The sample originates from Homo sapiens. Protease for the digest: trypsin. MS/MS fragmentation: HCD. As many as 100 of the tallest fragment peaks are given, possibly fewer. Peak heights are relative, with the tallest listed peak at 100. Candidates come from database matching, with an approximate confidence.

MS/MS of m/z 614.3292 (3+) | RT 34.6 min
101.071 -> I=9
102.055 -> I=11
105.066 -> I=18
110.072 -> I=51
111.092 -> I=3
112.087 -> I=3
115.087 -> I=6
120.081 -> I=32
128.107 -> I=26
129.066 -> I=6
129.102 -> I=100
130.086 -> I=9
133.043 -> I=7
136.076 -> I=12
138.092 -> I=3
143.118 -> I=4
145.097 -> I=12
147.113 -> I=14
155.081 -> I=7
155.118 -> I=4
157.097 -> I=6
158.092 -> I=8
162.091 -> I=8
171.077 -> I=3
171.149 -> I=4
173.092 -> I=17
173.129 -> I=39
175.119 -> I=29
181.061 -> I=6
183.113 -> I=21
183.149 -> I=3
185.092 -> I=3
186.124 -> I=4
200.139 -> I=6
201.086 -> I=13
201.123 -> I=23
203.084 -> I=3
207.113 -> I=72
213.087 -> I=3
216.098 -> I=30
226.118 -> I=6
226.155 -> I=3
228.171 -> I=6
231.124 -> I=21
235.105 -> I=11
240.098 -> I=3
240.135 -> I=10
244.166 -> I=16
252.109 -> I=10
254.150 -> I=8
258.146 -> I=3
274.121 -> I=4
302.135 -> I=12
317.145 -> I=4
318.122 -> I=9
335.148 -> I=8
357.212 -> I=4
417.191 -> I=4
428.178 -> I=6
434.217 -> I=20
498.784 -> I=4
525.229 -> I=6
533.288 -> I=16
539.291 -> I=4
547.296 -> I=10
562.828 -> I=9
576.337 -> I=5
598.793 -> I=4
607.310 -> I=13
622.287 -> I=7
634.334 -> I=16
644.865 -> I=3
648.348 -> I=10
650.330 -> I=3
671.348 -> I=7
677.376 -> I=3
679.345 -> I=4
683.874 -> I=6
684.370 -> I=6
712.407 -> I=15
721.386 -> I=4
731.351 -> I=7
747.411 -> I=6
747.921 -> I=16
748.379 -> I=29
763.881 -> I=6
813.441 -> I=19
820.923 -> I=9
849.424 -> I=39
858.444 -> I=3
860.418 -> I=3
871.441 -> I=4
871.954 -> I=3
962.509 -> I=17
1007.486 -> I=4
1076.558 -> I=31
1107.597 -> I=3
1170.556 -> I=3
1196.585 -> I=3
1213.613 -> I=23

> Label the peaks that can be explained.
175.119 [y1 +R]; 335.148 [y2 +C(cam)]; 434.217 [y3 +V]; 533.288 [y4 +V]; 634.334 [y5 +T]; 748.379 [y6 +N]; 849.424 [y7 +T]; 962.509 [y8 +I]; 1076.558 [y9 +N]; 1213.613 [y10 +H]; 607.310 [y10^2+]; 671.348 [y11^2+ +K]; 820.923 [y14^2+ +AEV]; 871.441 [y15^2+ +T]; 201.123 [b2 +VT]; 547.296 [b10^2+]; 158.092 [y1-NH3]; 318.122 [y2-NH3]; 417.191 [y3-NH3]; 731.351 [y6-NH3]; 1196.585 [y10-NH3]; 598.793 [y10-NH3^2+]; 183.113 [b2-H2O]; 254.150 [b3-H2O]; 747.411 [b7-H2O]; 173.129 [a2]; 244.166 [a3]; 302.135 [TAE internal]; 317.145 [TNT internal]; 357.212 [EVK internal]; 102.055 [immonium E]; 110.072 [immonium H]; 112.087 [immonium R-NH3]; 133.043 [immonium C(cam)]

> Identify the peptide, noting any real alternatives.
VTAEVKHNITNTVVC(cam)R, confident

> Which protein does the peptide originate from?
Oxysterol-binding protein-related protein 11 (OSBPL11, Q9BXB4), residues 615 to 630.

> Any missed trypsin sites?
1 in total, after K6.